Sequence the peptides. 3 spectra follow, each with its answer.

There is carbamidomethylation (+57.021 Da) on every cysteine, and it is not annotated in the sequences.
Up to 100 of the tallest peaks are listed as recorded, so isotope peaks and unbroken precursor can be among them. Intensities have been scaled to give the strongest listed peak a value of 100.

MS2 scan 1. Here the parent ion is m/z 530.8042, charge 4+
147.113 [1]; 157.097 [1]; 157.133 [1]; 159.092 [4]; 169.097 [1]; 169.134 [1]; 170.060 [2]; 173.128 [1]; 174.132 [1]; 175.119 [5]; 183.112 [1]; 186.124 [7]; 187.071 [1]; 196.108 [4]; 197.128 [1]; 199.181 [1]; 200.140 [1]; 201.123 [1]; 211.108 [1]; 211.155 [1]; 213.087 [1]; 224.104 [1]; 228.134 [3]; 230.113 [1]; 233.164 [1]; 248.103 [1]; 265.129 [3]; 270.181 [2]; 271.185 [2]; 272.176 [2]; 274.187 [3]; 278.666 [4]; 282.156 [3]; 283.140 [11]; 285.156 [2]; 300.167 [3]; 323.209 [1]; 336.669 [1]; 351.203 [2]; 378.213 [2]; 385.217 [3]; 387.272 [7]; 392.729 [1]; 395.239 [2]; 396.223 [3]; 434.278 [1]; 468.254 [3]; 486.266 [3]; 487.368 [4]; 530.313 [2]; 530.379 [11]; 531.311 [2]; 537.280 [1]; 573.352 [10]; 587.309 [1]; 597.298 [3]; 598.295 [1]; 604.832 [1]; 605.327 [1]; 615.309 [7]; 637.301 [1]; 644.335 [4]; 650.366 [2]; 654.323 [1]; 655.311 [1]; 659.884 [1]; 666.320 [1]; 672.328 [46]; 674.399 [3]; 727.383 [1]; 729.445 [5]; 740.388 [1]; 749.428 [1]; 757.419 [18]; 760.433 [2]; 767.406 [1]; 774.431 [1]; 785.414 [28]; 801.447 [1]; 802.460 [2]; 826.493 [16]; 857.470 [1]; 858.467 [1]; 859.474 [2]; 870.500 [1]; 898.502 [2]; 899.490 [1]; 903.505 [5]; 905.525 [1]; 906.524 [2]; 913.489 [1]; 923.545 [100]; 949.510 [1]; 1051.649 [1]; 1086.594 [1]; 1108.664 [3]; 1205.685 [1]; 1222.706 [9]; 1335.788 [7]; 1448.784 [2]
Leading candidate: RVETEGILNGKPPGVWLVR
Match probability: 99%
Annotated peaks: 157.097 internal GV; 159.092 imm(W); 175.119 y1; 186.124 internal GK; 187.071 internal EG; 200.140 internal LN-CO; 228.134 internal LN; 274.187 y2; 278.666 y4-NH3^2; 285.156 internal LNG; 300.167 internal NGK; 323.209 internal KPP; 336.669 b6^2; 351.203 internal PPGV; 385.217 b3; 387.272 y3; 468.254 b4-H2O; 486.266 b4; 537.280 internal PPGVW; 573.352 y4; 597.298 b5-H2O; 615.309 b5; 644.335 a6; 650.366 internal PPGVWL; 654.323 b6-H2O; 655.311 b6-NH3; 659.884 y12-NH3^2; 672.328 b6; 729.445 y6; 757.419 a7; 767.406 b7-H2O; 774.431 b15^2; 785.414 b7; 826.493 y7; 858.467 b16-H2O^2; 870.500 a8; 898.502 b8; 906.524 y8-NH3; 923.545 y8; 1051.649 y9; 1108.664 y10; 1205.685 y11-NH3; 1222.706 y11; 1335.788 y12; 1448.784 b14

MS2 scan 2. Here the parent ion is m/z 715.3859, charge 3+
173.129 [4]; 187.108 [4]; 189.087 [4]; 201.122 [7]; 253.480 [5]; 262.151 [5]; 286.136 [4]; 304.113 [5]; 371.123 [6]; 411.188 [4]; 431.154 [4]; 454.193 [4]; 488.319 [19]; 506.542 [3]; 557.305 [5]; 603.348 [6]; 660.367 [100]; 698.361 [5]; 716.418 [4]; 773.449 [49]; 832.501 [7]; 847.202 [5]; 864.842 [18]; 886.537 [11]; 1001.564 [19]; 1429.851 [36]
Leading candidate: STDVSVQLEALDILGDLLSR
Match probability: 90%
Annotated peaks: 173.129 internal LS-CO; 187.108 internal VS; 189.087 b2; 201.122 internal LS; 262.151 y2; 304.113 b3; 488.319 y4; 603.348 y5; 660.367 y6; 773.449 y7; 886.537 y8; 1001.564 y9

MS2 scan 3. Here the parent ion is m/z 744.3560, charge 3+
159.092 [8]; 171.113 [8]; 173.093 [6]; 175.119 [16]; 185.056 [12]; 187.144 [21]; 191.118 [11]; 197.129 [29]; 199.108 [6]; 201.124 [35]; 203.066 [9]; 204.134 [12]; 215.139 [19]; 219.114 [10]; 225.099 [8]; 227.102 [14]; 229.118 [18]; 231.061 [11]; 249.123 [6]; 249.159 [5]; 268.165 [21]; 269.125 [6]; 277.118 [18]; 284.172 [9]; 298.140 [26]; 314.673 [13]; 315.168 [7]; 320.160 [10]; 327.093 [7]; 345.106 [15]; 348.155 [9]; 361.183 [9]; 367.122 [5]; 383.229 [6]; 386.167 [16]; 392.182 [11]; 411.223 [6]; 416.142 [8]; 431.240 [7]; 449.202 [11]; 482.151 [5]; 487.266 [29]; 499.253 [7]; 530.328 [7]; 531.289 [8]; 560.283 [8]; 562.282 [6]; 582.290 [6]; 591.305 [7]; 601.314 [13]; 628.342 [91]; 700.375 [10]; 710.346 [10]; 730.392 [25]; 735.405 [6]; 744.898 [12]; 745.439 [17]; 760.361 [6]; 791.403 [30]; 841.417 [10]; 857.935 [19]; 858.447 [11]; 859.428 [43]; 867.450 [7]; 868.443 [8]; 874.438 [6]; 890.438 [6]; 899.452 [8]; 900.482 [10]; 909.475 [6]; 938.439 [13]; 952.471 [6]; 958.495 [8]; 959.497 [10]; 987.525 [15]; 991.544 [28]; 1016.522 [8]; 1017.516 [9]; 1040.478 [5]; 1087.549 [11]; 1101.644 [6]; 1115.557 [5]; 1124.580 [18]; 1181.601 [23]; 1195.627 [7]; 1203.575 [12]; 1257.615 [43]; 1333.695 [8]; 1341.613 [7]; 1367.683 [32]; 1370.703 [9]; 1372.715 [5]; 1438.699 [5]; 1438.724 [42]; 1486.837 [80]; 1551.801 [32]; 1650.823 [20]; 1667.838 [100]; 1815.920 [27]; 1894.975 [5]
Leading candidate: DDNATYIAWGHSTVVNPWGK
Match probability: 99%
Annotated peaks: 159.092 imm(W); 203.066 a2; 204.134 y2; 231.061 b2; 327.093 b3-H2O; 345.106 b3; 416.142 b4; 487.266 y4; 582.290 y11-H2O^2; 591.305 y11^2; 601.314 y5; 700.375 y6; 857.935 y15^2; 899.452 y16-H2O^2; 900.482 y8; 987.525 y9; 1124.580 y10; 1181.601 y11; 1367.683 y12; 1438.724 y13; 1551.801 y14; 1815.920 y16

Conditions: The biological source of the sample is Nematostella vectensis. Digestion protease: trypsin. Source instrument: Q Exactive. Multiply charged fragments may be listed at their singly charged m/z, since the data were charge-deconvoluted.